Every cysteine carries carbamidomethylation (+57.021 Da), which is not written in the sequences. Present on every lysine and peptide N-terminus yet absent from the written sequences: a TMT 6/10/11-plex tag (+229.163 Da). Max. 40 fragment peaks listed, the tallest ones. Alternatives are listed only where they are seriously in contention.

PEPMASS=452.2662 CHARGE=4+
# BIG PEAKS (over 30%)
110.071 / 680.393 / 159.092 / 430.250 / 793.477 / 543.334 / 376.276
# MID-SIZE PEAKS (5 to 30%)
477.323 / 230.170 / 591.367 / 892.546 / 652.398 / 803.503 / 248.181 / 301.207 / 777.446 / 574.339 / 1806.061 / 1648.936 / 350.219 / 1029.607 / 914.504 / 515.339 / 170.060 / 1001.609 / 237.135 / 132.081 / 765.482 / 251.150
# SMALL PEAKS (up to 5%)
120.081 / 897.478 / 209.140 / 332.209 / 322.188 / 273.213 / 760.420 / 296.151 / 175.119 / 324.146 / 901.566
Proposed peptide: AELHLVHWNTK
How sure: high, 99%
Modifications: only the fixed ones
Formula: C78[13C]8H134N20[15N]2O20
Share of listed intensity explained: 89%
Measured neutral mass: 1805.036 Da
Termini: one end was not made by the enzyme
Order not shown by the fragments: none
Assignments:
mz,ion
110.07,imm H
159.09,imm W
209.14,VH-28 internal
230.17,cleaved tag
237.14,VH internal
251.15,LH internal
273.21,a1
296.15,HW-28 internal
301.21,b1
324.15,HW internal
350.22,HLV internal
376.28,y1
430.25,b2
477.32,y2
515.34,a3
543.33,b3
574.34,y3-17
591.37,y3
652.40,a4
680.39,b4
760.42,y4-17
765.48,a5
777.45,y4
793.48,b5
892.55,b6
897.48,y5-17
914.50,y5
1001.61,a7
1029.61,b7

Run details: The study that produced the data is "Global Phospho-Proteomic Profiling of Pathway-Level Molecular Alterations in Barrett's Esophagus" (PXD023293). The biological material was derived from Homo sapiens. The sample: material: esophageal biopsy; multiplexed: Barrett's esophagus, paired adjacent normal and non-Barrett's control biopsies. Digest: trypsin. Spectra from Q Exactive HF-X. Charge deconvolution was applied to those fragments whose charge was readable.